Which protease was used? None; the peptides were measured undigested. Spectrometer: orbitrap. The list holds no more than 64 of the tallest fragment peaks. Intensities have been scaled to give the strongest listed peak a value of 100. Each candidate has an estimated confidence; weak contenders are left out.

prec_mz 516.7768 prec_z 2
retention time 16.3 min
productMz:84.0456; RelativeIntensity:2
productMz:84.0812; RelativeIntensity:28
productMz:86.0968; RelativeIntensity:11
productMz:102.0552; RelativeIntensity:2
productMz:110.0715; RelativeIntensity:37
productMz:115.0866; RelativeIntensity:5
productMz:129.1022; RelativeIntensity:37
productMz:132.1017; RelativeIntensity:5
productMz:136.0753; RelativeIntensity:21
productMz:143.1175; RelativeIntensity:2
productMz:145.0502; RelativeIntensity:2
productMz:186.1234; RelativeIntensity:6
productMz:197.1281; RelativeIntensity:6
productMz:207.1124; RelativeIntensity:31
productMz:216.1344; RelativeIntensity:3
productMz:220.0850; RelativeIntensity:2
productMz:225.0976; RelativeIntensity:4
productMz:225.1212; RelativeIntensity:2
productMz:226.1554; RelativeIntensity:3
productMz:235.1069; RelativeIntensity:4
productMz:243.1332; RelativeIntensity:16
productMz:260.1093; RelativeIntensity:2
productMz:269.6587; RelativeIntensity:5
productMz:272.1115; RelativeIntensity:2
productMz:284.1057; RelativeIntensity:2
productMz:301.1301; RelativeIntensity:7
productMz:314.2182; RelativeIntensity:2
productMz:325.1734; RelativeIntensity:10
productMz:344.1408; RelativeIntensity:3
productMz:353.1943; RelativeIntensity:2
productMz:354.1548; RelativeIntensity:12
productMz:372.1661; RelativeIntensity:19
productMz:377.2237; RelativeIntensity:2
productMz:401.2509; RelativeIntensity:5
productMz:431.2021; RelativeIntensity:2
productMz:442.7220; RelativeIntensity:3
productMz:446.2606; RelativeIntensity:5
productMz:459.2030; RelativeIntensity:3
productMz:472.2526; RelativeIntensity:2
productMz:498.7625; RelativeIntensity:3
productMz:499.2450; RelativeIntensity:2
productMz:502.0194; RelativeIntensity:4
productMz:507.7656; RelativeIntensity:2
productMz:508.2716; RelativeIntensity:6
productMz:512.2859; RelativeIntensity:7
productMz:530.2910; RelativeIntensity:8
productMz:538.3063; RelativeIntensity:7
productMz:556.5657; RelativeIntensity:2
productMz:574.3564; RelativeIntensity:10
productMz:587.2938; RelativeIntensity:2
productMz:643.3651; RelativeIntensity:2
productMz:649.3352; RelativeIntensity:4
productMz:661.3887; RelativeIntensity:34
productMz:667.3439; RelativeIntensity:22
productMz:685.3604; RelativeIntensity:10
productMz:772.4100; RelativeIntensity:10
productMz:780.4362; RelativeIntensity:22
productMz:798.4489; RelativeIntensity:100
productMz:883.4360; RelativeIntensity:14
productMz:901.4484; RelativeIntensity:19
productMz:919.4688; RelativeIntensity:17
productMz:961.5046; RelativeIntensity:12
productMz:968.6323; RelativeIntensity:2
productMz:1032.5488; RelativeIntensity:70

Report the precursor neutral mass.
1031.539 Da, found by subtracting 1.00728 from the m/z and multiplying the difference by 2.

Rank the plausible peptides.
AYHSKGKEL - 0.99

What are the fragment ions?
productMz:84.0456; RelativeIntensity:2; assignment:E-18 immonium
productMz:84.0812; RelativeIntensity:28; assignment:K-17 immonium
productMz:86.0968; RelativeIntensity:11; assignment:L/I immonium
productMz:102.0552; RelativeIntensity:2; assignment:E immonium
productMz:110.0715; RelativeIntensity:37; assignment:H immonium
productMz:115.0866; RelativeIntensity:5; assignment:none
productMz:129.1022; RelativeIntensity:37; assignment:none
productMz:132.1017; RelativeIntensity:5; assignment:y1
productMz:136.0753; RelativeIntensity:21; assignment:Y immonium
productMz:143.1175; RelativeIntensity:2; assignment:none
productMz:145.0502; RelativeIntensity:2; assignment:none
productMz:186.1234; RelativeIntensity:6; assignment:int. KG
productMz:197.1281; RelativeIntensity:6; assignment:none
productMz:207.1124; RelativeIntensity:31; assignment:a2
productMz:216.1344; RelativeIntensity:3; assignment:int. SK
productMz:220.0850; RelativeIntensity:2; assignment:none
productMz:225.0976; RelativeIntensity:4; assignment:int. HS
productMz:225.1212; RelativeIntensity:2; assignment:none
productMz:226.1554; RelativeIntensity:3; assignment:none
productMz:235.1069; RelativeIntensity:4; assignment:b2
productMz:243.1332; RelativeIntensity:16; assignment:y2-18
productMz:260.1093; RelativeIntensity:2; assignment:none
productMz:269.6587; RelativeIntensity:5; assignment:none
productMz:272.1115; RelativeIntensity:2; assignment:none
productMz:284.1057; RelativeIntensity:2; assignment:none
productMz:301.1301; RelativeIntensity:7; assignment:int. YH
productMz:314.2182; RelativeIntensity:2; assignment:int. KGK
productMz:325.1734; RelativeIntensity:10; assignment:none
productMz:344.1408; RelativeIntensity:3; assignment:none
productMz:353.1943; RelativeIntensity:2; assignment:int. HSK
productMz:354.1548; RelativeIntensity:12; assignment:b3-18
productMz:372.1661; RelativeIntensity:19; assignment:b3
productMz:377.2237; RelativeIntensity:2; assignment:none
productMz:401.2509; RelativeIntensity:5; assignment:int. SKGK
productMz:431.2021; RelativeIntensity:2; assignment:a4
productMz:442.7220; RelativeIntensity:3; assignment:none
productMz:446.2606; RelativeIntensity:5; assignment:y4
productMz:459.2030; RelativeIntensity:3; assignment:b4
productMz:472.2526; RelativeIntensity:2; assignment:y8-18(2+)
productMz:498.7625; RelativeIntensity:3; assignment:none
productMz:499.2450; RelativeIntensity:2; assignment:none
productMz:502.0194; RelativeIntensity:4; assignment:none
productMz:507.7656; RelativeIntensity:2; assignment:none
productMz:508.2716; RelativeIntensity:6; assignment:none
productMz:512.2859; RelativeIntensity:7; assignment:none
productMz:530.2910; RelativeIntensity:8; assignment:none
productMz:538.3063; RelativeIntensity:7; assignment:none
productMz:556.5657; RelativeIntensity:2; assignment:none
productMz:574.3564; RelativeIntensity:10; assignment:y5
productMz:587.2938; RelativeIntensity:2; assignment:b5
productMz:643.3651; RelativeIntensity:2; assignment:none
productMz:649.3352; RelativeIntensity:4; assignment:none
productMz:661.3887; RelativeIntensity:34; assignment:y6
productMz:667.3439; RelativeIntensity:22; assignment:none
productMz:685.3604; RelativeIntensity:10; assignment:none
productMz:772.4100; RelativeIntensity:10; assignment:b7
productMz:780.4362; RelativeIntensity:22; assignment:y7-18
productMz:798.4489; RelativeIntensity:100; assignment:y7
productMz:883.4360; RelativeIntensity:14; assignment:b8-18
productMz:901.4484; RelativeIntensity:19; assignment:b8
productMz:919.4688; RelativeIntensity:17; assignment:none
productMz:961.5046; RelativeIntensity:12; assignment:y8
productMz:968.6323; RelativeIntensity:2; assignment:none
productMz:1032.5488; RelativeIntensity:70; assignment:p